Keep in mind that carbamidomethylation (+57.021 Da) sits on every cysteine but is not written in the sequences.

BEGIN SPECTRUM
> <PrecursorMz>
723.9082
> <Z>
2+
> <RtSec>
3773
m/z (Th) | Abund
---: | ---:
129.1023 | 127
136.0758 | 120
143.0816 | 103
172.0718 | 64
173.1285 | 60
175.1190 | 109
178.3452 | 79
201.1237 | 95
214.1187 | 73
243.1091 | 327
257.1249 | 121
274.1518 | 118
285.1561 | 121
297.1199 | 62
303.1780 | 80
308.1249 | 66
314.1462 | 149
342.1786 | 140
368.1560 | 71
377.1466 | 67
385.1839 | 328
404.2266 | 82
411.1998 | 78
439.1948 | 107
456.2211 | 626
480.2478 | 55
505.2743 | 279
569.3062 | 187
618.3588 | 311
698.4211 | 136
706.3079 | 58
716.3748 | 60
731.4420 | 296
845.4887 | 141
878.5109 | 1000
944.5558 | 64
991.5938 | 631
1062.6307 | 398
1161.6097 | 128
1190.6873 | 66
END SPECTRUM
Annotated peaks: 175.12 is y1 | 303.18 is y3 | 404.23 is y4 | 505.27 is y5 | 618.36 is y6 | 731.44 is y7 | 878.51 is y8 | 991.59 is y9 | 1062.63 is y10 | 1190.69 is y11 | 143.08 is b1 | 257.12 is b2 | 385.18 is b3 | 456.22 is b4 | 569.31 is b5 | 716.37 is b6 | 368.16 is b3-NH3 | 439.19 is b4-NH3 | 243.11 is internal NQ | 314.15 is internal NQA
Candidate sequences:
  (carb)-VNQAIFLITTGAR	65%
  (carb)-VNQAIFLLTTGAR	25%
These differ only by I and L, which have the same mass.
Measured neutral mass: 1445.802 Da

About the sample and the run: Organism of origin: Arabidopsis thaliana. Experimental condition: material: whole seedlings; time: 11 days old. Proteins were digested with trypsin. Instrument: Orbitrap Fusion Lumos, HCD.